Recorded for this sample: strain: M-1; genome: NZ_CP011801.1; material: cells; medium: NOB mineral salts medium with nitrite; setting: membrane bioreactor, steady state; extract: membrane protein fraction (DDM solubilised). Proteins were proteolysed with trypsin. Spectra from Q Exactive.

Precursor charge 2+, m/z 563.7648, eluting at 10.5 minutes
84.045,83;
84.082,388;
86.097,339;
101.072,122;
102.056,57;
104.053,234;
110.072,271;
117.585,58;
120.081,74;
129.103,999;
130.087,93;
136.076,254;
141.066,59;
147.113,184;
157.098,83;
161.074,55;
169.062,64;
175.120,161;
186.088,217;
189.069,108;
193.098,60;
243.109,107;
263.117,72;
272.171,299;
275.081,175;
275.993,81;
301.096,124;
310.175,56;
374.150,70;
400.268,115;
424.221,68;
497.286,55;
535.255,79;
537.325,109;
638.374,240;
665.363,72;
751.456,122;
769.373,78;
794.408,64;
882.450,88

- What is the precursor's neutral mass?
  Taking the proton mass 1.00728 off the m/z and then multiplying by 2 gives 1125.515 Da.

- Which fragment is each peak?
  84.045 E-H2O immonium | 84.082 K-NH3 immonium | 86.097 L/I immonium | 101.072 Q immonium | 102.056 E immonium | 104.053 M immonium | 129.103 y1-H2O | 130.087 y1-NH3 | 136.076 Y immonium | 147.113 y1 | 169.062 b2-NH3 | 186.088 b2 | 310.175 y2 | 424.221 y3 | 535.255 y4-NH3 | 665.363 y5 | 794.408 y6

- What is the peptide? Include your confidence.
  ANM(ox)EIQNYK, secure

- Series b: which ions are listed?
  b2.